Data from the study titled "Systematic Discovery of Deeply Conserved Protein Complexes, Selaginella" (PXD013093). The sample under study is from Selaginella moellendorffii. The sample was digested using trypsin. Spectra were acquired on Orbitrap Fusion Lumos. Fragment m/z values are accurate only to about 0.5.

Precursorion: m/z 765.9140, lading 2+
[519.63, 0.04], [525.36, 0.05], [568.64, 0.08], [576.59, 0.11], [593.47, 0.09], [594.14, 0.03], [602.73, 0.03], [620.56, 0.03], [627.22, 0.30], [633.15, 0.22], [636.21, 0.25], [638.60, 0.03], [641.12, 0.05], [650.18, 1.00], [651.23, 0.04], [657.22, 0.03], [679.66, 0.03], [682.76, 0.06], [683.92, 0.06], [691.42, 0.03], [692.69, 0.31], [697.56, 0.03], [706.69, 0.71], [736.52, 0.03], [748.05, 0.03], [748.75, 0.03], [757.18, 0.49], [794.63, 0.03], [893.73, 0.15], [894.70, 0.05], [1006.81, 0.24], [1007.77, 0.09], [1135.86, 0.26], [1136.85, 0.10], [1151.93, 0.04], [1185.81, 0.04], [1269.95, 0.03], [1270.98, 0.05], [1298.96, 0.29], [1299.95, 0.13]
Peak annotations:
b11++	650.18
b12++	706.69
parent-H2O++	757.18
y11-H2O++	627.22
b11+	1298.96
b10+	1135.86
y11++	636.21
b9+	1006.81
b8+	893.73
b11+ M+1	1299.95
b10+ M+1	1136.85
b9+ M+1	1007.77
b10++	568.64
y4+	525.36
b8+ M+1	894.70
y5+	638.60
y5-H2O+	620.56
b7+	794.63
b6+	679.66
Possible identities:
1. LFPHLADVIEYLT [99%]
Modifications: none; Calculated monoisotopic mass: 1529.8130 Da; Share of listed intensity explained: 76%; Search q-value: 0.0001; Order not fixed by the main ion series: L1-F2, P3-A6